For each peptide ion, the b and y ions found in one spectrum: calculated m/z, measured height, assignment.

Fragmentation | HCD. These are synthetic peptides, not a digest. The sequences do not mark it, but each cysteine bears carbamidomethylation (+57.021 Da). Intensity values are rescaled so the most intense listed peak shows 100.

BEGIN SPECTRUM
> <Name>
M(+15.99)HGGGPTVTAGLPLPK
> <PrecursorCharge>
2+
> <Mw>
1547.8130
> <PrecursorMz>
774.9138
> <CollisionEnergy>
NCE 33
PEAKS
147.1128 11.4 (y(1)), 244.1656 100.0 (y(2)), 285.1016 37.1 (b(2)), 342.1230 8.2 (b(3)), 357.2496 3.3 (y(3)), 377.1711 1.1 (b(8)(2+))
399.1445 4.8 (b(4)), 427.6949 1.5 (b(9)(2+)), 454.3024 40.6 (y(4)), 456.1660 7.4 (b(5)), 463.2134 1.7 (b(10)(2+)), 491.7242 6.9 (b(11)(2+))
567.3865 3.9 (y(5)), 596.7926 1.8 (b(13)(2+)), 624.4079 7.2 (y(6)), 654.2664 0.8 (b(7)), 695.4450 5.1 (y(7)), 701.3961 8.4 (y(15)(2+))
753.3348 7.0 (b(8)), 796.4927 12.8 (y(8)), 854.3825 2.9 (b(9)), 895.5612 2.8 (y(9)), 925.4196 2.5 (b(10)), 982.4411 13.7 (b(11))
996.6088 1.1 (y(10)), 1093.6616 9.5 (y(11)), 1095.5251 18.8 (b(12)), 1150.6830 6.1 (y(12)), 1192.5779 1.1 (b(13)), 1207.7045 9.4 (y(13))
1264.7260 39.3 (y(14)), 1305.6620 8.2 (b(14)), 1401.7849 1.2 (y(15))
END SPECTRUM

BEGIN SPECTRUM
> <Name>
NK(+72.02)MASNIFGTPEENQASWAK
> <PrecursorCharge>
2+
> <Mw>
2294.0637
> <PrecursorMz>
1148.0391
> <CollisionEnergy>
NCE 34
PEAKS
147.1128 7.1 (y(1)), 218.1499 11.6 (y(2)), 315.1663 100.0 (b(2)), 404.2292 6.1 (y(3)), 446.2068 38.5 (b(3)), 491.2613 15.9 (y(4))
517.2439 17.7 (b(4)), 562.2984 12.5 (y(5)), 604.2759 3.8 (b(5)), 690.3569 4.6 (y(6)), 718.3188 3.4 (b(6)), 804.3999 11.2 (y(7))
831.4029 7.8 (b(7)), 933.4424 5.5 (y(8)), 1062.4851 2.4 (y(9)), 1159.5378 43.2 (y(10)), 1260.5854 6.6 (y(11)), 1317.6069 17.5 (y(12))
1464.6754 19.0 (y(13)), 1577.7594 2.3 (y(14))
END SPECTRUM

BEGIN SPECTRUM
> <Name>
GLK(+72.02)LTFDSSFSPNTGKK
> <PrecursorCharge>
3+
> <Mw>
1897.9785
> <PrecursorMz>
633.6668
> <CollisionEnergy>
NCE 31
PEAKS
147.1128 37.3 (y(1)), 171.1128 45.6 (b(2)), 275.2078 4.1 (y(2)), 322.6899 13.1 (y(6)(2+)), 332.2292 12.4 (y(3)), 366.2060 7.8 (y(7)(2+))
371.2289 100.0 (b(3)), 424.2316 5.6 (b(7)(2+)), 433.2769 16.1 (y(4)), 439.7402 2.7 (y(8)(2+)), 467.7477 1.3 (b(8)(2+)), 483.2562 4.6 (y(9)(2+))
484.3130 12.5 (b(4)), 526.7722 13.8 (y(10)(2+)), 547.3198 13.3 (y(5)), 584.2856 14.9 (y(11)(2+)), 584.7979 14.7 (b(10)(2+)), 585.3607 15.4 (b(5))
644.3726 94.5 (y(6)), 657.8199 8.6 (y(12)(2+)), 708.3437 22.8 (y(13)(2+)), 731.4046 77.6 (y(7)), 764.8857 34.8 (y(14)(2+)), 864.9438 23.4 (y(15)(2+))
876.9438 0.7 (b(16)(2+)), 878.4730 35.8 (y(8)), 965.5051 33.0 (y(9)), 1052.5371 23.0 (y(10)), 1167.5641 24.9 (y(11)), 1168.5885 17.9 (b(10))
1314.6324 11.1 (y(12)), 1415.6802 8.2 (y(13)), 1528.7642 0.5 (y(14))
END SPECTRUM

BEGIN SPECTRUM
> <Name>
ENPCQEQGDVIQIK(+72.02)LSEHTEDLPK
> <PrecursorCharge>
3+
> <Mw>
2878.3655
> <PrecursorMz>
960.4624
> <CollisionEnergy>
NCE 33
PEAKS
147.1128 20.6 (y(1)), 244.0928 21.4 (b(2)), 244.1656 100.0 (y(2)), 357.2496 34.9 (y(3)), 472.2766 15.6 (y(4)), 684.8539 11.3 (y(11)(2+))
702.3668 19.9 (y(6)), 839.4258 21.4 (y(7)), 861.9673 15.6 (y(14)(2+)), 997.5257 24.3 (y(17)(2+)), 1055.5004 44.0 (y(9)), 1126.0763 12.2 (y(19)(2+))
1168.5845 62.3 (y(10)), 1368.7006 54.6 (y(11)), 1481.7845 26.8 (y(12)), 1609.8431 23.6 (y(13))
END SPECTRUM

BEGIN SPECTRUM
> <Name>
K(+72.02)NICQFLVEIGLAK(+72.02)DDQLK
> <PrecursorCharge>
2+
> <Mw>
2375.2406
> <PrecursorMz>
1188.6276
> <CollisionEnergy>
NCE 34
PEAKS
147.1128 9.4 (y(1)), 260.1969 8.1 (y(2)), 315.1663 100.0 (b(2)), 388.2554 15.4 (y(3)), 428.2504 63.3 (b(3)), 503.2824 29.7 (y(4))
530.2877 6.6 (y(9)(2+)), 618.3093 33.6 (y(5)), 818.4254 29.6 (y(6)), 889.4625 37.2 (y(7)), 1002.5466 17.0 (y(8)), 1059.5681 71.3 (y(9))
1172.6521 32.3 (y(10)), 1301.6947 45.8 (y(11)), 1400.7632 32.0 (y(12)), 1513.8472 16.6 (y(13)), 1660.9156 11.9 (y(14))
END SPECTRUM

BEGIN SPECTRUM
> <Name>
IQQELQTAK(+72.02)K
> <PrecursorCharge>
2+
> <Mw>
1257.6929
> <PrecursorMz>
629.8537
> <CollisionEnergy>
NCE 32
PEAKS
147.1128 25.0 (y(1)), 242.1499 100.0 (b(2)), 324.1898 0.7 (y(5)(2+)), 347.2289 35.8 (y(2)), 370.2085 18.0 (b(3)), 380.7318 2.1 (y(6)(2+))
418.2660 21.4 (y(3)), 445.2531 1.9 (y(7)(2+)), 499.2511 13.2 (b(4)), 509.2824 4.9 (y(8)(2+)), 519.3137 44.6 (y(4)), 573.3117 6.3 (y(9)(2+))
612.3351 31.8 (b(5)), 647.3723 27.1 (y(5)), 740.3937 2.1 (b(6)), 760.4564 41.5 (y(6)), 889.4989 43.2 (y(7)), 912.4785 0.5 (b(8))
1017.5575 99.7 (y(8)), 1112.5946 1.9 (b(9)), 1145.6161 4.4 (y(9))
END SPECTRUM

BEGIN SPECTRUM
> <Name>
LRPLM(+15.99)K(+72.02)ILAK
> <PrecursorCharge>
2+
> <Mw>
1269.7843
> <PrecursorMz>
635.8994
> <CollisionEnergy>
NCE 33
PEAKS
147.1128 80.5 (y(1)), 218.1499 93.8 (y(2)), 270.1924 49.1 (b(2)), 331.2340 49.8 (y(3)), 414.2440 100.0 (b(6)(2+)), 444.3181 11.8 (y(4))
470.7860 48.4 (b(7)(2+)), 480.3293 4.6 (b(4)), 501.3068 16.1 (y(8)(2+)), 527.3281 15.5 (b(8)(2+)), 562.8466 7.0 (b(9)(2+)), 627.3647 21.6 (b(5))
827.4808 64.8 (b(6)), 940.5648 77.0 (b(7)), 1001.6064 36.0 (y(8)), 1053.6489 61.8 (b(8)), 1124.6860 59.4 (b(9))
END SPECTRUM

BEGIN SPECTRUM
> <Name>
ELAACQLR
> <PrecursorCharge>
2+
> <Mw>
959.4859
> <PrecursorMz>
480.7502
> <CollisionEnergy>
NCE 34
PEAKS
175.1190 21.2 (y(1)), 243.1339 12.5 (b(2)), 288.2030 9.8 (y(2)), 288.6497 8.3 (y(4)(2+)), 314.1711 2.8 (b(3)), 324.1683 4.3 (y(5)(2+))
359.6869 0.8 (y(6)(2+)), 416.2289 0.7 (y(7)(2+)), 416.2616 22.9 (y(3)), 576.2922 63.2 (y(4)), 647.3293 65.0 (y(5)), 718.3665 100.0 (y(6))
831.4506 3.3 (y(7))
END SPECTRUM

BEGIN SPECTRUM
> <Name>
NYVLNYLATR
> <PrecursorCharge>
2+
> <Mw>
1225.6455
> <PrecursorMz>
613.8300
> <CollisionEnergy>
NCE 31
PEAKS
175.1190 23.1 (y(1)), 276.1666 6.7 (y(2)), 278.1135 55.1 (b(2)), 347.2037 13.1 (y(3)), 377.1819 41.7 (b(3)), 425.7427 0.4 (y(7)(2+))
460.2878 11.2 (y(4)), 490.2660 1.8 (b(4)), 604.3090 1.6 (b(5)), 623.3511 11.1 (y(5)), 737.3940 45.8 (y(6)), 767.3723 1.6 (b(6))
850.4781 100.0 (y(7)), 880.4564 0.1 (b(7)), 949.5466 59.1 (y(8)), 951.4935 0.4 (b(8)), 1112.6099 3.2 (y(9))
END SPECTRUM

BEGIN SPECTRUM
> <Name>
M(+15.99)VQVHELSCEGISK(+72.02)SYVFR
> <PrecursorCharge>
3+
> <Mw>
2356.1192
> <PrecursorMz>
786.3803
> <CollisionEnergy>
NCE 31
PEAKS
175.1190 46.1 (y(1)), 247.1111 7.2 (b(2)), 322.1874 18.1 (y(2)), 370.6734 9.9 (b(6)(2+)), 375.1697 8.1 (b(3)), 421.2558 17.0 (y(3))
427.2155 2.6 (b(7)(2+)), 436.2372 12.0 (y(6)(2+)), 474.2381 6.6 (b(4)), 479.7533 10.0 (y(7)(2+)), 536.2953 0.4 (y(8)(2+)), 584.3191 22.4 (y(4))
611.2970 4.5 (b(5)), 643.7788 2.2 (b(11)(2+)), 671.3511 50.6 (y(5)), 709.3427 2.3 (y(11)(2+)), 740.3396 8.2 (b(6)), 752.8586 1.0 (y(12)(2+))
809.4007 1.3 (y(13)(2+)), 853.4236 22.6 (b(7)), 871.4672 23.2 (y(6)), 873.9220 0.5 (y(14)(2+)), 940.4557 23.5 (b(8)), 958.4993 100.0 (y(7))
1071.5834 4.4 (y(8)), 1128.6047 7.2 (y(9)), 1229.5289 2.9 (b(10)), 1257.6473 2.6 (y(10))
END SPECTRUM

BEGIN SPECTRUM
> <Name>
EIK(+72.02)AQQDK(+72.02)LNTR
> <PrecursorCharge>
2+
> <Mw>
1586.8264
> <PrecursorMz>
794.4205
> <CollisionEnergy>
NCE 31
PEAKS
175.1190 17.7 (y(1)), 243.1339 8.9 (b(2)), 276.1666 26.3 (y(2)), 390.2096 43.6 (y(3)), 409.7220 0.7 (y(6)(2+)), 443.2500 33.8 (b(3))
473.7513 1.1 (y(7)(2+)), 503.2936 29.3 (y(4)), 514.2871 5.2 (b(4)), 537.7805 4.3 (y(8)(2+)), 642.3457 1.9 (b(5)), 673.3571 16.6 (y(10)(2+))
703.4097 39.7 (y(5)), 729.8992 0.6 (y(11)(2+)), 770.4043 2.5 (b(6)), 818.4366 46.7 (y(6)), 885.4312 0.9 (b(7)), 946.4952 56.9 (y(7))
1074.5538 73.4 (y(8)), 1085.5474 2.9 (b(8)), 1145.5909 100.0 (y(9)), 1345.7070 23.9 (y(10))
END SPECTRUM

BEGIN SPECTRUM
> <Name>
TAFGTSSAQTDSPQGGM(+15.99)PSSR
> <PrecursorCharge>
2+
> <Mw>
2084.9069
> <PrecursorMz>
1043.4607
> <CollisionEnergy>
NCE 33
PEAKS
175.1190 35.1 (y(1)), 320.1605 25.9 (b(3)), 446.2358 100.0 (y(4)), 932.4254 63.3 (y(9)), 1019.4575 68.5 (y(10)), 1134.4844 34.8 (y(11))
1235.5321 64.4 (y(12)), 1521.6598 26.3 (y(15))
END SPECTRUM